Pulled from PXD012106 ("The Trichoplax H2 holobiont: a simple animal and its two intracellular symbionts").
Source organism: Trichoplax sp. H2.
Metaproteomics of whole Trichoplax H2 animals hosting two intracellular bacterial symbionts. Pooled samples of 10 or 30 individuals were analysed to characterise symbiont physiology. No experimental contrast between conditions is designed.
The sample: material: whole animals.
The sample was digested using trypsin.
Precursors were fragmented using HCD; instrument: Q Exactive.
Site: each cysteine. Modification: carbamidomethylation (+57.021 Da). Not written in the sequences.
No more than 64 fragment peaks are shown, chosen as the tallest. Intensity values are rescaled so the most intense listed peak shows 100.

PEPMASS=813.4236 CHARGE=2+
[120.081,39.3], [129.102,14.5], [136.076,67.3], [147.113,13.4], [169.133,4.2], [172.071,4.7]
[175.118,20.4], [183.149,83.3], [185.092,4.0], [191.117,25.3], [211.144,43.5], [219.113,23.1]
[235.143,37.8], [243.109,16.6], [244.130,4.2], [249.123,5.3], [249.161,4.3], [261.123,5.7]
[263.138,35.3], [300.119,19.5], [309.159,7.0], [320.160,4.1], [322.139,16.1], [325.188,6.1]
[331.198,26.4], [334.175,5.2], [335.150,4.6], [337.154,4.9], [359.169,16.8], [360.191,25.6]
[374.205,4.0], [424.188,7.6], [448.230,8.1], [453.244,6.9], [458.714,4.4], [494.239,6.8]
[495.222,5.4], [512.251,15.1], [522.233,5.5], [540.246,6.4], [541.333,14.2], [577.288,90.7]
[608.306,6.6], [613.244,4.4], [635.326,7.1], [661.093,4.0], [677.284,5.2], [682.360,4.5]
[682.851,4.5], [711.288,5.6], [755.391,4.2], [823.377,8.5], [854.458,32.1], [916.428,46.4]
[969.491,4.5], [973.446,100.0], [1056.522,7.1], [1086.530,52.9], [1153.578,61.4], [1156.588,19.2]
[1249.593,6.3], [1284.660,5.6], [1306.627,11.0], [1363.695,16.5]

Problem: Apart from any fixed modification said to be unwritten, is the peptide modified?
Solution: Negative.

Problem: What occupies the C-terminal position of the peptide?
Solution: K = lysine.

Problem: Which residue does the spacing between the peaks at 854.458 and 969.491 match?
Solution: Peak-to-peak difference 115.033; matches aspartate (D), residue mass 115.027.

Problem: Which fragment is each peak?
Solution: 129.102 y1-H2O; 136.076 Y immonium; 147.113 y1; 235.143 a2; 263.138 b2; 300.119 PSD internal; 331.198 y3; 360.191 b3; 374.205 YPL internal; 541.333 y5; 577.288 y11++; 613.244 PSDPSE internal; 682.360 y13++; 854.458 y8; 969.491 y9; 1056.522 y10; 1153.578 y11; 1363.695 y13

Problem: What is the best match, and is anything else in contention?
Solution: VYPLPSDPSEPLPSK
P(correct): 0.99
Other contenders: none
Probably co-isolated: AFTGYLGPNQESWR [z=2] - 175.118 y1; 219.113 b2; 320.160 b3; 448.230 y3; 540.246 b5; 916.428 y7; 973.446 y8; 1086.530 y9; 1249.593 y10